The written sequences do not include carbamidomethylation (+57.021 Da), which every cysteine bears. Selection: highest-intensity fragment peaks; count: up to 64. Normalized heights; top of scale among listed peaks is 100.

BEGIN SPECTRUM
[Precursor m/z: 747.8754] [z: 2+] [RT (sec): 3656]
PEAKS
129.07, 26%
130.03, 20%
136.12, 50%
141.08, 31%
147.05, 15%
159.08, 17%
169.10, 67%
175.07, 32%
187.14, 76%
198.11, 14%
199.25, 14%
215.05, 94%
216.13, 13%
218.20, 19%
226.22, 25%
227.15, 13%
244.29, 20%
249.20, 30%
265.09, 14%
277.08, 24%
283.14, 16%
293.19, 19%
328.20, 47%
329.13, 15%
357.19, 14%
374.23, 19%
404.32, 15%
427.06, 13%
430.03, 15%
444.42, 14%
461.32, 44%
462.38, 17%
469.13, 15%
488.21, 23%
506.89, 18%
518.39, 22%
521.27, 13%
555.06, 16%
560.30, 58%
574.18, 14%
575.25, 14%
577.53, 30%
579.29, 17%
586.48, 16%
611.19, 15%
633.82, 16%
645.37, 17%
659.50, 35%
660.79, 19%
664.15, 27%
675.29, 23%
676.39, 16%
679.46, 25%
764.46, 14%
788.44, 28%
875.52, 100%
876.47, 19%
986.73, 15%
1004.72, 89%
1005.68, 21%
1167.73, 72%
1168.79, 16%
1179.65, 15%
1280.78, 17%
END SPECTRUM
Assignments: {"y(1) +R": 175.07, "y(3) +AQ": 374.23, "y(4) +S": 461.32, "y(5) +V": 560.30, "y(6) +V": 659.50, "y(7) +E": 788.44, "y(8) +S": 875.52, "y(9) +E": 1004.72, "y(10) +Y": 1167.73, "y(11) +L": 1280.78, "b(2) +DV": 215.05, "b(3) +L": 328.20, "y(3)-NH3": 357.19, "a(2)": 187.14, "immonium Y": 136.12, "y(4) 13C": 462.38, "y(8) 13C": 876.47, "y(9) 13C": 1005.68, "y(10) 13C": 1168.79}
Candidate: DVLYESEVVSAQR
Est. probability: 0.99
Mass error: +0.0 ppm
Intensity explained: 49%
Bonds covered: 10 of 12
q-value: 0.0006
Organism: Fusarium oxysporum
Measured neutral mass: 1493.736 Da
Order not shown by the fragments: D1-V2, A11-Q12

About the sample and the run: Species of origin: Fusarium oxysporum f. sp. lycopersici 4287. The study looks for fungal effectors (Early Root Compatibility effectors) that Fusarium oxysporum secretes during early growth on host and non-host plant roots. Secreted proteins were profiled by LC-MS/MS from apoplastic fluid of infected tomato roots or from fungal culture filtrate. Only one run, likely a culture filtrate sample, is included here. Digestion was done with trypsin. Analysis was carried out on LTQ Orbitrap Elite. The fragment scans are low resolution (about ±0.5 m/z).